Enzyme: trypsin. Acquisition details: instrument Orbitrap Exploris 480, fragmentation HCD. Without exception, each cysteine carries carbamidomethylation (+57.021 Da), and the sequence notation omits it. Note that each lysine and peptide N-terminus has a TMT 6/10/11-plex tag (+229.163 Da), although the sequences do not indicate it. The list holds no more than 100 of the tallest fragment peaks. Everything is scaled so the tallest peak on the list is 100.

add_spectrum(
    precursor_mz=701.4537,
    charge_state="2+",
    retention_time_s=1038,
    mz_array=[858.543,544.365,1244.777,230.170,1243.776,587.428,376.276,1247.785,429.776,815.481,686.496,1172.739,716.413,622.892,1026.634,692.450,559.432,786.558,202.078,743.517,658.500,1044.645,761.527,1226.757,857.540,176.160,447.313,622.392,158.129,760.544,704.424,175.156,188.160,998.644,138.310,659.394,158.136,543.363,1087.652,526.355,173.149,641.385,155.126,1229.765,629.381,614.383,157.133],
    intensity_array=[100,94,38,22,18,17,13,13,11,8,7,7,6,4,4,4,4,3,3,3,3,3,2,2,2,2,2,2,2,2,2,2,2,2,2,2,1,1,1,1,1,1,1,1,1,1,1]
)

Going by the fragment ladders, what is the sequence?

At charge 2+, a precursor m/z of 701.4537 gives a neutral mass of 1400.893 Da.

y ions, from the C-terminus, starting at water plus a proton (19.018):
y1 376.276: +357.258 = K(+229.16)
y2 447.313: +71.037 = A
y3 544.365: +97.052 = P
y4 659.394: +115.029 = D
y5 716.413: +57.019 = G
y6 815.481: +99.068 = V
Mass difference, last y ion to MH+: 586.42 = K(+229.16) with the terminal +229.16

With a proton (1.007) as the starting point, the b ladder from the N-terminus reads:
b1 587.428: +586.421 = K(+229.16) with the terminal +229.16
b2 686.496: +99.068 = V
b3 743.517: +57.021 = G
b4 858.543: +115.026 = D
b6 1026.634: +168.091 = possibly A + P (order not shown)
MH+ minus water minus the last b ion: 357.26 = K(+229.16)

The peptide in the match is KVGDPAK, at 1400.896 Da by calculation.

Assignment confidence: high, 99%
Marked peaks: 230.17: cleaved tag, 376.28: y1, 429.78: b4²⁺, 447.31: y2, 526.36: y3-H2O, 544.37: y3, 559.43: a1, 587.43: b1, 641.39: y4-H2O, 658.50: a2, 659.39: y4, 686.50: b2, 692.45: precursor-H2O²⁺, 716.41: y5, 743.52: b3, 815.48: y6, 858.54: b4, 998.64: a6, 1026.63: b6